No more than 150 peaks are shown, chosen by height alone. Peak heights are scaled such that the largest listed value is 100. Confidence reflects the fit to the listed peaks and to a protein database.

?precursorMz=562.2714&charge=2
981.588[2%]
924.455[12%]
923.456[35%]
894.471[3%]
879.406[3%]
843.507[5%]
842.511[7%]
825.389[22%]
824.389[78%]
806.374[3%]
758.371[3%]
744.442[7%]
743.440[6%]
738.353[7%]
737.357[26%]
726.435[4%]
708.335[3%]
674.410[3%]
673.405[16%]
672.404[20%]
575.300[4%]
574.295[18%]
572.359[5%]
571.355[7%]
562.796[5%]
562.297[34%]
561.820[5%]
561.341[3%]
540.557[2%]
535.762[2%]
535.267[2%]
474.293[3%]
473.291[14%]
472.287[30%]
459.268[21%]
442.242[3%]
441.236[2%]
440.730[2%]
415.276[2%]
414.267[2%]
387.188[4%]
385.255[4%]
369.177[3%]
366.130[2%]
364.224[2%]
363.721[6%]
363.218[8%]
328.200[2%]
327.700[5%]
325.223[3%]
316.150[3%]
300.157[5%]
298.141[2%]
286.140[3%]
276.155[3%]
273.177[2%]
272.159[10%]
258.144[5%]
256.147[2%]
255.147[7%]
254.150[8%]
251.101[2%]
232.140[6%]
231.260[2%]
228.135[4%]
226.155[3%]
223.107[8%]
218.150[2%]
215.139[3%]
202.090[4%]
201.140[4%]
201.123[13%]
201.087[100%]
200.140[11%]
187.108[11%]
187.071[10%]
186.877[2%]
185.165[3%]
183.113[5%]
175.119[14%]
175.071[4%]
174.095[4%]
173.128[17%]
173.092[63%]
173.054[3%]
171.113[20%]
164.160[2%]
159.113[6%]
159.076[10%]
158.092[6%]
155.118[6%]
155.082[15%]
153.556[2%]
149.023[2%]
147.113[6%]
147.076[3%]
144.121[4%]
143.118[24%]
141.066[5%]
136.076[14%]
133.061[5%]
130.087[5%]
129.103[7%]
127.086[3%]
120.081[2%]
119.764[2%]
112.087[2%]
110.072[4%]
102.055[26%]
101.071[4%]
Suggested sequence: AEVSYDNLGR (0.99)
Mods: none; Molecular formula: C47H74N14O18; Theoretical neutral mass: 1122.5306 Da; Error: -2.0 ppm; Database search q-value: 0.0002
Peak assignments: Imm-E (102.055), Imm-R-NH3 (112.087), Imm-Y (136.076), int. LG-CO (143.118), int. LG-CO iso1 (144.121), y1-NH3 (158.092), int. VS-CO (159.113), int. LG (171.113), a2 (173.092), a2 iso1 (174.095), y1 (175.119), int. VS (187.108), int. NL-CO (200.140), b2 (201.087), b2 iso1 (202.090), int. SY-CO (223.107), int. NL (228.135), y2 (232.140), int. SY (251.101), a3 (272.159), int. EVS-H2O (298.141), b3 (300.157), int. EVS (316.150), int. SYD (366.130), b4 (387.188), y4-NH3 (442.242), y4 (459.268), y5 (574.295), y5 iso1 (575.300), y6 (737.357), y7-H2O (806.374), y7 (824.389), y7 iso1 (825.389), y8 (923.456), y8 iso1 (924.455)

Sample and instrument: The digesting enzyme was trypsin. Peptides were fragmented with HCD and the spectra were recorded on Q Exactive HF.